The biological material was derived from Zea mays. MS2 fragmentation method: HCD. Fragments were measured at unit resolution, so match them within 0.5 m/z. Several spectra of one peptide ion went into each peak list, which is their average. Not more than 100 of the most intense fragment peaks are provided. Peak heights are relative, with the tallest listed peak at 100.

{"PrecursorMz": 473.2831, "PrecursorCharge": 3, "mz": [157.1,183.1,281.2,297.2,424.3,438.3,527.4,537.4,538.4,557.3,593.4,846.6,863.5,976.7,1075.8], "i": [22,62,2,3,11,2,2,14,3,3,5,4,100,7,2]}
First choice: GTAIVIPIPIMHR
Probability correct: 0.90
Theoretical neutral mass: 1416.8275 Da | Backbone bonds with an ion: 3 of 12 | Residues the ladder does not order: G1-I4, P7-R13
Assigned peaks:
863.5  y(7)
976.7  y(8)
1075.8  y(9)
846.6  y(7)-NH3
424.3  b(5)-H2O
537.4  b(6)-H2O
527.4  a(6)
157.1  y(1)-H2O or y(2) 2+